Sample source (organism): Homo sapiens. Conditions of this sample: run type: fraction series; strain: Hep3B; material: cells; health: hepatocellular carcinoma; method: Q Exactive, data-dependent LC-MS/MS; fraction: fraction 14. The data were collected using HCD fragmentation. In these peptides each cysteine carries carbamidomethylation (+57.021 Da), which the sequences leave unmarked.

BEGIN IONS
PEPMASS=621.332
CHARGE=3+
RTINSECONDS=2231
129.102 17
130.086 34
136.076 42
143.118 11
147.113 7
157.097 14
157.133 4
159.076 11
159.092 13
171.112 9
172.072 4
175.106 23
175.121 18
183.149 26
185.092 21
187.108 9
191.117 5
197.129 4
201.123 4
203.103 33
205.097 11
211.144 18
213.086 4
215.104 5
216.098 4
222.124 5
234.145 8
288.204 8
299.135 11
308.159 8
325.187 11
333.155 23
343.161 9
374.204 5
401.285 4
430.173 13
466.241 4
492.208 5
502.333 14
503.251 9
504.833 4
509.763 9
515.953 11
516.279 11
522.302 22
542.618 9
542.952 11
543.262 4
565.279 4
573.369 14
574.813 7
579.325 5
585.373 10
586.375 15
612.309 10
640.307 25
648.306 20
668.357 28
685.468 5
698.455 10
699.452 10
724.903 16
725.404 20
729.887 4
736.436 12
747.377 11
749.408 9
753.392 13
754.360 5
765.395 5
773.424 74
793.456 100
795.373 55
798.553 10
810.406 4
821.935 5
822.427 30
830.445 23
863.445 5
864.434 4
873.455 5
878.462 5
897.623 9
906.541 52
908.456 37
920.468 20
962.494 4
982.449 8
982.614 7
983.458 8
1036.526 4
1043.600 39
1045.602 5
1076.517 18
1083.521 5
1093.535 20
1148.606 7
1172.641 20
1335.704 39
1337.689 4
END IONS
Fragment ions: 175.121 = y1 +R, 288.204 = y2 +L, 401.285 = y3 +L, 502.333 = y4 +T, 573.369 = y5 +A, 736.436 = y6 +Y, 793.456 = y7 +G, 906.541 = y8 +I, 1043.600 = y9 +H, 522.302 = y9++, 1172.641 = y10 +E, 1335.704 = y11 +Y, 668.357 = y11++, 724.903 = y12++ +I, 773.424 = y13++ +P, 515.953 = y13+++, 830.445 = y14++ +N, 203.103 = b2 +TT, 821.935 = y14-NH3++, 185.092 = b2-H2O, 299.135 = b3-H2O, 175.106 = a2, 143.118 = int. IG-CO, 171.112 = int. IG, 183.149 = int. PI-CO, 211.144 = int. PI, 216.098 = int. TN, 325.187 = int. NPI, 430.173 = int. YEH, 503.251 = int. PIYE, 640.307 = int. PIYEH, 753.392 = int. PIYEHI, 136.076 = Imm-Y, 725.404 = y12++ isotope
Candidate: TTNPIYEHIGYATLLR
P(correct): 99%
Mods: none
Share of listed intensity explained: 54%
Source protein: Beta-chimaerin (CHN2, P52757)
Residues: 148-163
Organism: Homo sapiens
Measured neutral mass: 1860.974 Da
Residues the ladder does not order: none